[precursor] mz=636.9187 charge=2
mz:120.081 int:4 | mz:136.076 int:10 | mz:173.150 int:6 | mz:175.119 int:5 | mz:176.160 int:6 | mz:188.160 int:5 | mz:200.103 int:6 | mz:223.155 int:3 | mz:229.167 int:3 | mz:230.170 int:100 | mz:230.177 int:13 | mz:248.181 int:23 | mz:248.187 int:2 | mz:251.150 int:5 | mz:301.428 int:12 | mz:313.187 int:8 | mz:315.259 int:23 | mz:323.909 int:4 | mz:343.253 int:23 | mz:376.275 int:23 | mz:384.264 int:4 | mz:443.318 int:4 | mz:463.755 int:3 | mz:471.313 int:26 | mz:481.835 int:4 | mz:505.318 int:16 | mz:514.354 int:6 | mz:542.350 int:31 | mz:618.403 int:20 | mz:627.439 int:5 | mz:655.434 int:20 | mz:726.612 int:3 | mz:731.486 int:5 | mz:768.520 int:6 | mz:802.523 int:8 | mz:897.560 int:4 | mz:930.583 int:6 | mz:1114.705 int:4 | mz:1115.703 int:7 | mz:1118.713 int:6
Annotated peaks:
| m/z | ion |
|---|---|
| 376.28 | y1 |
| 505.32 | y2 |
| 618.40 | y3 |
| 731.49 | y4 |
| 802.52 | y5 |
| 930.58 | y6 |
| 343.25 | b1 |
| 471.31 | b2 |
| 542.35 | b3 |
| 655.43 | b4 |
| 768.52 | b5 |
| 897.56 | b6 |
| 315.26 | a1 |
| 443.32 | a2 |
| 514.35 | a3 |
| 627.44 | a4 |
| 200.10 | int(QA) |
| 313.19 | int(QAI) |
| 230.17 | cleaved tag |
Hits:
1. (tmt)-IQAILEK(tmt)	toss-up
2. (tmt)-LQALLEK(tmt)	toss-up
Precursor neutral mass: 1271.823 Da

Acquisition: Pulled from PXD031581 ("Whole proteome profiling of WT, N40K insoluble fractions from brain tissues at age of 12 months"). Sample source (organism): Mus musculus. For digestion, trypsin was used. The peptide ions were fragmented by HCD; the mass spectrometer was Q Exactive HF.